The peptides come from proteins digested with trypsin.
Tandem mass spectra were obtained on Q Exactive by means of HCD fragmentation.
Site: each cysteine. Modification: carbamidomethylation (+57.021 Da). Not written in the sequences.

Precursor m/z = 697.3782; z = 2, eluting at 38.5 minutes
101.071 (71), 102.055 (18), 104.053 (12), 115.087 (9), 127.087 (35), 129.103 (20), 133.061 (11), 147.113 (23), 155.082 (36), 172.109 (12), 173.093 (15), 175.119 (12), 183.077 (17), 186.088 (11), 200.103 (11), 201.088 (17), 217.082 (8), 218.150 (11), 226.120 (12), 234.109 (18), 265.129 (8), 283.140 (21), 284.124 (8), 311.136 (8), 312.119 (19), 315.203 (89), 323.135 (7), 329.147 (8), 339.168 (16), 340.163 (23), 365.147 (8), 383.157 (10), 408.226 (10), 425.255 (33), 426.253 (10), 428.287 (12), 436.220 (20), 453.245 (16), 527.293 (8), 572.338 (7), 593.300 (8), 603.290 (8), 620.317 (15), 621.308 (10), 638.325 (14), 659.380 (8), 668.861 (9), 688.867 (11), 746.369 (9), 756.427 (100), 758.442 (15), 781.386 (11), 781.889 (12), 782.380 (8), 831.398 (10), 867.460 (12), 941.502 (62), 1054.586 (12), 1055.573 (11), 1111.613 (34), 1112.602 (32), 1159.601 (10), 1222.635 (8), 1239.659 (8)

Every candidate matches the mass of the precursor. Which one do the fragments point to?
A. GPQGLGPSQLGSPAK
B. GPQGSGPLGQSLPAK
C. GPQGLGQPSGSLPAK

C, i.e. GPQGLGQPSGSLPAK. Ion types: b and y; matched: 13 for A, 11 for B and 17 for C.

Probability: 99%
Peak annotations:
- Q immonium, 101.071
- a2, 127.087
- y1-H2O, 129.103
- y1, 147.113
- b2, 155.082
- internal QG, 186.088
- y2, 218.150
- internal PQ, 226.120
- b3-H2O, 265.129
- b3, 283.140
- y3, 315.203
- b4-NH3, 323.135
- internal PSGS, 329.147
- b4, 340.163
- y4, 428.287
- b5-NH3, 436.220
- b5, 453.245
- y6, 572.338
- b7-H2O, 620.317
- b7-NH3, 621.308
- b7, 638.325
- y7, 659.380
- y14++, 668.861
- p-NH3++, 688.867
- y8, 756.427
- y9-NH3, 867.460
- y10, 941.502
- y11, 1054.586
- y12, 1111.613
- y13-NH3, 1222.635
- y13, 1239.659